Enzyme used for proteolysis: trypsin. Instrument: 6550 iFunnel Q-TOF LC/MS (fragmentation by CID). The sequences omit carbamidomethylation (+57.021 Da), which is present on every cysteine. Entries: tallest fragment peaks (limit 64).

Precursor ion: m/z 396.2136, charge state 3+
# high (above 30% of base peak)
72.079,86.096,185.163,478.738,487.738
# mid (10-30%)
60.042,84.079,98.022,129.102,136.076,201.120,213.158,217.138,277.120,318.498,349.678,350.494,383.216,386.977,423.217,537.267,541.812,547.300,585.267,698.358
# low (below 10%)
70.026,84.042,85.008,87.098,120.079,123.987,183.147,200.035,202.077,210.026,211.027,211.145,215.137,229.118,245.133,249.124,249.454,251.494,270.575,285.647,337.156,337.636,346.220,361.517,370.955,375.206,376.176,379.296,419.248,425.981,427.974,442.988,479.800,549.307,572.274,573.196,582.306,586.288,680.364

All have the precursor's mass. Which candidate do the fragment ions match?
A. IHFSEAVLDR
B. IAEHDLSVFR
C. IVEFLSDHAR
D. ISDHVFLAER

Choose C, IVEFLSDHAR. The matched b and y ions number 1 for A, 1 for B, 8 for C and 3 for D.

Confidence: 99%
What each peak is:
72.079	imm. V
86.096	imm. L/I
87.098	imm. L/I isotope
120.079	imm. F
185.163	a2
213.158	b2
229.118	VE internal
249.124	EF-CO internal
277.120	EF internal
349.678	y6++
383.216	y3
423.217	y7++
478.738	y8-H2O++
487.738	y8++
537.267	y9++
585.267	y5
698.358	y6